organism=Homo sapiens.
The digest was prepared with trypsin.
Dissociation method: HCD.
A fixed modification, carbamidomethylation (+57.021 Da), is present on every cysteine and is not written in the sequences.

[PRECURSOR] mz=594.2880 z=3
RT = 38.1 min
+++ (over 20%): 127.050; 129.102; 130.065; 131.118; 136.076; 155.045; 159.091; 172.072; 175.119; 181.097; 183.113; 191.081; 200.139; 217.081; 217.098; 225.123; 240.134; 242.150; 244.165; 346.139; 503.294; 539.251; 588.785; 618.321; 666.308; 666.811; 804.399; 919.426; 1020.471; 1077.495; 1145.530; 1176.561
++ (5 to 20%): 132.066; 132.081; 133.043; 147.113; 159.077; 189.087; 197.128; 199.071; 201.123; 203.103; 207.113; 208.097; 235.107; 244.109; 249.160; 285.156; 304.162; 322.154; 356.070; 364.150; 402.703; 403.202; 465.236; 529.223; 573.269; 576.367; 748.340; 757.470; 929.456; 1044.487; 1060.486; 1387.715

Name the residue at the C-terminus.
Residue: arginine (R).

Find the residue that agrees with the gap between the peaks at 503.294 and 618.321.
The match is aspartate (D): gap 115.027, residue mass 115.027.

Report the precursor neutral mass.
1779.842 Da, the result of (m/z minus 1.00728) times 3.

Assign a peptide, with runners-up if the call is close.
LQFSEVGTDWDAKER, probability 99%

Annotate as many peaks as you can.
1077.495 = y9, 159.091 = W immonium, 242.150 = b2, 804.399 = y6, 503.294 = y4, 346.139 = int. FSE-H2O, 919.426 = y7, 618.321 = y5, 539.251 = y9^2+, 1176.561 = y10, 225.123 = b2-NH3, 175.119 = y1, 1145.530 = b10-H2O, 588.785 = y10^2+, 1020.471 = y8, 364.150 = int. FSE, 402.703 = y6^2+, 304.162 = y2

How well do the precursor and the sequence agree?
From the calculated m/z, 594.2882, an error of -0.3 ppm follows.

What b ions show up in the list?
b2.